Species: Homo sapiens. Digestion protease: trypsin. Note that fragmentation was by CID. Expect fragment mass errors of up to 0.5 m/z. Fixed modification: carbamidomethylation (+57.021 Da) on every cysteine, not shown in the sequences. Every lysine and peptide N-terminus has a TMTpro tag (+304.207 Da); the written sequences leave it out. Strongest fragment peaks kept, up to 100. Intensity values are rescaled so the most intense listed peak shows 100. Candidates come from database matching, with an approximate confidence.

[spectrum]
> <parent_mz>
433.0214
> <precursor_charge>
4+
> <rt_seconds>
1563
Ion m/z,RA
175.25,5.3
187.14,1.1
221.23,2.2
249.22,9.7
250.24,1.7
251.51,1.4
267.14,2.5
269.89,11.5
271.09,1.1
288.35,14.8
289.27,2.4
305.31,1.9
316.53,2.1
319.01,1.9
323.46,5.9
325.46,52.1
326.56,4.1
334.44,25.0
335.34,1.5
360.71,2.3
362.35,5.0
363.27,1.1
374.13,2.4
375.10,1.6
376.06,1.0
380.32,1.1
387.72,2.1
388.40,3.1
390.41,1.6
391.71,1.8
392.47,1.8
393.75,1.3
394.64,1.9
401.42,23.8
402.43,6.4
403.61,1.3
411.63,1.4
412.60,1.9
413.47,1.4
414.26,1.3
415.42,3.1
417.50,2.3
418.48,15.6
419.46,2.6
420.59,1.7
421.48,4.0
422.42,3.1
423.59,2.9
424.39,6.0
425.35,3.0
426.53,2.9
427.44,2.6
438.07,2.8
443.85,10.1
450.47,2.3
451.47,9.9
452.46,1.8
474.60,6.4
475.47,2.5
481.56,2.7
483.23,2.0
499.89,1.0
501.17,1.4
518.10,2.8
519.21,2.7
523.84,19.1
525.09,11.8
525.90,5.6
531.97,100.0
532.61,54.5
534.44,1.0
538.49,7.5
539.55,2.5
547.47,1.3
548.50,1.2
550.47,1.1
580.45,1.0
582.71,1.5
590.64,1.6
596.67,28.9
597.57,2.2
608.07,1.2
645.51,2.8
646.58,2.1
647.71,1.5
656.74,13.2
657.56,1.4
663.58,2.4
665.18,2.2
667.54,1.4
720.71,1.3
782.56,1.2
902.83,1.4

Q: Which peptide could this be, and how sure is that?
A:
* IPKDEHILR (confidence 99%)

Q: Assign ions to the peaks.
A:
mz,ion
175.25,y1
269.89,y4++
288.35,y2
325.46,y5-H2O++
334.44,y5++
401.42,y3
402.43,y3 iso1
418.48,b1
419.46,b1 iso1
443.85,b6+++
531.97,b4++
538.49,y4
539.55,y4 iso1
596.67,b5++
656.74,y8++
665.18,b6++

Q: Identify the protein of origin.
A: SEC14-like protein 5 (SEC14L5, O43304), residues 261 to 269; it is shared, with other genes numbering 1.

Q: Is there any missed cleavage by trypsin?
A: No cut occurred after K3, so the count is 1.

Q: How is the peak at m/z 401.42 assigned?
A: m/z 401.42 is identified as y3, representing the last 3 residues (ILR), charge 1+.

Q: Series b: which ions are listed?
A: b1, b4, b5 and b6.